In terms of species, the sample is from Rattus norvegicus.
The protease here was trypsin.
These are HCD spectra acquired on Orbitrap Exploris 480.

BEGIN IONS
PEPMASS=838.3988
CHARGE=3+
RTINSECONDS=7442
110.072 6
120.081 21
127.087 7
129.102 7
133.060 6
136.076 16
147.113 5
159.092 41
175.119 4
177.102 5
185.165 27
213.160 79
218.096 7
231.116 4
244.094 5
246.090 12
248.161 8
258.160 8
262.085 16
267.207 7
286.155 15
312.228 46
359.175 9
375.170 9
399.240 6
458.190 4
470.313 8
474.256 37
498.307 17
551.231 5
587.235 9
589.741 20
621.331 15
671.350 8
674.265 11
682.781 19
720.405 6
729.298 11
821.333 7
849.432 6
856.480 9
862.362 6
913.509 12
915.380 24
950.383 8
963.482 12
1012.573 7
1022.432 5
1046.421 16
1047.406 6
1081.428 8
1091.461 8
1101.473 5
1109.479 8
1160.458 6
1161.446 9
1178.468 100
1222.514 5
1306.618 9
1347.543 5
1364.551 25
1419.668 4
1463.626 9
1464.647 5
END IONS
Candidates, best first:
- NM(ox)IPFDQMTIDDLNEVFPETK | 0.50
- NMIPFDQM(ox)TIDDLNEVFPETK | 0.40
Protein: ATP synthase peripheral stalk subunit d, mitochondrial (Atp5pd, P31399); Location: 124-144; Organism: Rattus norvegicus; Precursor neutral mass: 2512.175 Da
Peak assignments for the first candidate: 120.08 = F immonium, 129.10 = y1-H2O, 147.11 = y1, 248.16 = y2, 262.09 = b2, 375.17 = b3, 474.26 = y4, 621.33 = y5, 849.43 = y7, 963.48 = y8, 1306.62 = y11